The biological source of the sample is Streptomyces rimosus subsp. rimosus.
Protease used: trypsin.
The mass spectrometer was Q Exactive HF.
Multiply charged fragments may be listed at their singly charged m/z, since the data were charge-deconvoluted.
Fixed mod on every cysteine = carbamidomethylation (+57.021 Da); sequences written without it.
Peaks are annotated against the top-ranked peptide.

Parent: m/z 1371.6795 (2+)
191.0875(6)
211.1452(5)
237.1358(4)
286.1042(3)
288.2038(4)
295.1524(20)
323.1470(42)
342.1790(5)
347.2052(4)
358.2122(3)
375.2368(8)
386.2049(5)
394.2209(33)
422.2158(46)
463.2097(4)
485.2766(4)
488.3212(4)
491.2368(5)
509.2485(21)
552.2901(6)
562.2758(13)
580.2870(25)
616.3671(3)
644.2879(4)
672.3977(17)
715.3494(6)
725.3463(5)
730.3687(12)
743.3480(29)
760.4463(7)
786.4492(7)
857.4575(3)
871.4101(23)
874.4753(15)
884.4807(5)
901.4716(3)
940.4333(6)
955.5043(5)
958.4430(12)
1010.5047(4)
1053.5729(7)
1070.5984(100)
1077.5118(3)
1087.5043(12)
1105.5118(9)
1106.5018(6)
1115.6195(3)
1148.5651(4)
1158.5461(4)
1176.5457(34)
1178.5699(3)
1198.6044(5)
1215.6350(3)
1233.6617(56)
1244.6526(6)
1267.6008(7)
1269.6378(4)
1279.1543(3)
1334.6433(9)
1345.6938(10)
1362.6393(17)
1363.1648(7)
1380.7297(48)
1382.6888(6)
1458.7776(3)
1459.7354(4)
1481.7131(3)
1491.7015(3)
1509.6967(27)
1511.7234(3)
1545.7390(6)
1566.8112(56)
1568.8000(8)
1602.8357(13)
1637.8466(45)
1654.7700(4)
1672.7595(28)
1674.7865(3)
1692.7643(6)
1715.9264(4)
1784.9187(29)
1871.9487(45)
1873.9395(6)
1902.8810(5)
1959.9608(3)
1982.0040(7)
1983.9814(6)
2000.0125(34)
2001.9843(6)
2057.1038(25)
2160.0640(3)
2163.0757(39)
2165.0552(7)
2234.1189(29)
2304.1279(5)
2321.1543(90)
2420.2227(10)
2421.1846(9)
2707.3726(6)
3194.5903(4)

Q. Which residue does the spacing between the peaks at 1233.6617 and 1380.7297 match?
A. Gap of 147.0680 observed, consistent with residue mass 147.0684 for phenylalanine (F).

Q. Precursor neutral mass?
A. 2741.344 Da, from (m/z − 1.00728) × 2.

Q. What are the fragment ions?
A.
288.2038 → y2 +IR
375.2368 → y3 +S
488.3212 → y4 +I
874.4753 → y8
1070.5984 → y10 +PV
1233.6617 → y11 +Y
1380.7297 → y12 +F
1566.8112 → y13 +W
1637.8466 → y14 +A
1784.9187 → y15 +F
1871.9487 → y16 +S
2000.0125 → y17 +Q
2163.0757 → y18 +Y
2234.1189 → y19 +A
2321.1543 → y20 +S
2420.2227 → y21 +V
323.1470 → b4
422.2158 → b5 +V
509.2485 → b6 +S
580.2870 → b7 +A
743.3480 → b8 +Y
871.4101 → b9 +Q
958.4430 → b10 +S
1105.5118 → b11 +F
1176.5457 → b12 +A
1362.6393 → b13 +W
1509.6967 → b14 +F
1672.7595 → b15 +Y
358.2122 → y3-NH3
857.4575 → y8-NH3
1053.5729 → y10-NH3
1982.0040 → y17-H2O
2304.1279 → y20-NH3
1334.6433 → y24-NH3(2+)
491.2368 → b6-H2O
562.2758 → b7-H2O
725.3463 → b8-H2O
940.4333 → b10-H2O
1087.5043 → b11-H2O
1158.5461 → b12-H2O
295.1524 → a4
394.2209 → a5
552.2901 → a7
1077.5118 → a11
1363.1648 → parent-NH3(2+)
237.1358 → internal-HV
386.2049 → internal-SGQI

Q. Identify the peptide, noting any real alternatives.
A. {"GGAHVSAYQSFAWFYPVNSGQISIR": "99%"}

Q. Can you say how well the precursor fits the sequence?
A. The computed m/z is 1371.6748; the error is therefore +3.4 ppm.

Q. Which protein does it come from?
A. Actinorhodin polyketide putative beta-ketoacyl synthase 2 (SRIMR7_02400, A0ABY3YSM7), residues 141 to 165.

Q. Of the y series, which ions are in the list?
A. y2, y3, y4, y8, y10, y11, y12, y13, y14, y15, y16, y17, y18, y19, y20 and y21.